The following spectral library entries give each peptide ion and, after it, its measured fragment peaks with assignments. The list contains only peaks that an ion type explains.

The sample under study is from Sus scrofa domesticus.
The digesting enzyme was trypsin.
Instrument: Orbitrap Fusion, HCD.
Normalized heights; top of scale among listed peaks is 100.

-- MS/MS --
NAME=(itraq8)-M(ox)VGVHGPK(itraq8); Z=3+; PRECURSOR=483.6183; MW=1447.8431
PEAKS
mz 110.072 abund 100 (imm H)
mz 274.688 abund 8 (y2^2+)
mz 371.727 abund 13 (y4^2+)
mz 433.308 abund 6 (y1-18)
mz 451.314 abund 36 (y1)
mz 452.243 abund 22 (b1)
mz 487.314 abund 7 (b2-64)
mz 544.335 abund 33 (b3-64)
mz 548.369 abund 23 (y2)
mz 551.309 abund 5 (b2)
mz 605.389 abund 25 (y3)
mz 608.334 abund 20 (b3)
mz 643.403 abund 21 (b4-64)
mz 679.411 abund 9 (a4)
mz 707.403 abund 13 (b4)
mz 742.451 abund 4 (y4)
How sure: 0.99

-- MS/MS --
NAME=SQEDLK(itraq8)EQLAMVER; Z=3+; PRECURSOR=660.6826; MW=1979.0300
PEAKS
mz 175.119 abund 100 (y1)
mz 199.072 abund 17 (b2-17)
mz 216.098 abund 69 (b2)
mz 403.227 abund 12 (y3)
mz 534.271 abund 29 (y4)
mz 605.307 abund 64 (y5)
mz 704.404 abund 23 (y9^2+)
mz 718.393 abund 59 (y6)
mz 829.423 abund 18 (y7-17)
mz 846.455 abund 38 (y7)
mz 975.494 abund 59 (y8)
How sure: 0.99

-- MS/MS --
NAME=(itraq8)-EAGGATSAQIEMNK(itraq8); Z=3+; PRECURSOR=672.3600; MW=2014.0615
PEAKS
mz 434.250 abund 58 (b1)
mz 451.314 abund 100 (y1)
mz 477.293 abund 28 (a2)
mz 505.289 abund 26 (b2)
mz 562.309 abund 20 (b3)
mz 565.358 abund 47 (y2)
mz 619.333 abund 65 (b4)
mz 690.354 abund 55 (y10-17^2+)
mz 696.400 abund 43 (y3)
mz 773.407 abund 24 (b6-18)
mz 791.415 abund 31 (b6)
mz 825.440 abund 44 (y4)
mz 860.439 abund 44 (b7-18)
mz 878.450 abund 29 (b7)
mz 949.482 abund 30 (b8)
mz 1077.543 abund 48 (b9)
How sure: 0.99

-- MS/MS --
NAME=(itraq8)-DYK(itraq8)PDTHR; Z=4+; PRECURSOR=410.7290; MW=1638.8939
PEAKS
mz 110.072 abund 20 (imm H)
mz 136.076 abund 85 (imm Y)
mz 158.093 abund 5 (y1-17)
mz 175.119 abund 31 (y1)
mz 185.092 abund 4 (internal PD-28)
mz 213.087 abund 5 (internal PD)
mz 239.114 abund 9 (internal TH)
mz 295.151 abund 6 (y2-17)
mz 312.178 abund 7 (y2)
mz 313.155 abund 6 (y5^2+)
mz 396.200 abund 4 (y3-17)
mz 413.226 abund 37 (y3)
mz 420.235 abund 100 (b1)
mz 510.240 abund 3 (y4-18)
mz 511.229 abund 4 (y4-17)
mz 528.253 abund 21 (y4)
mz 555.304 abund 6 (a2)
mz 583.298 abund 4 (b2)
mz 608.281 abund 4 (y5-17)
mz 625.306 abund 31 (y5)
How sure: 0.99

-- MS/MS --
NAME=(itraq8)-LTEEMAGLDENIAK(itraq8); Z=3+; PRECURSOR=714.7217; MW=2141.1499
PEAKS
mz 143.118 abund 8 (internal GL-28)
mz 171.113 abund 8 (internal GL)
mz 217.082 abund 7 (internal DE-28)
mz 226.082 abund 5 (internal EN-18)
mz 229.118 abund 6 (internal LD)
mz 244.093 abund 5 (internal EN)
mz 245.077 abund 20 (internal DE)
mz 286.140 abund 9 (internal GLD)
mz 341.109 abund 4 (internal DEN-18)
mz 357.177 abund 7 (internal ENI)
mz 359.120 abund 8 (internal DEN)
mz 390.297 abund 4 (a1)
mz 418.292 abund 38 (b1)
mz 451.313 abund 49 (y1)
mz 472.201 abund 3 (internal LDEN)
mz 501.329 abund 6 (b2-18)
mz 519.341 abund 11 (b2)
mz 522.350 abund 100 (y2)
mz 630.372 abund 3 (b3-18)
mz 635.435 abund 13 (y3)
mz 648.382 abund 22 (b3)
mz 759.418 abund 3 (b4-18)
mz 777.425 abund 67 (b4)
mz 861.497 abund 3 (y5-17)
mz 878.520 abund 3 (y5)
mz 880.470 abund 6 (a5)
mz 890.454 abund 4 (b5-18)
mz 908.466 abund 38 (b5)
mz 951.511 abund 3 (a6)
mz 976.523 abund 3 (y6-17)
mz 979.503 abund 27 (b6)
mz 993.547 abund 5 (y6)
mz 1018.514 abund 4 (b7-18)
mz 1036.524 abund 51 (b7)
mz 1121.609 abund 4 (a8)
mz 1149.609 abund 8 (b8)
mz 1264.633 abund 8 (b9)
mz 1393.674 abund 3 (b10)
mz 1507.719 abund 3 (b11)
How sure: 0.99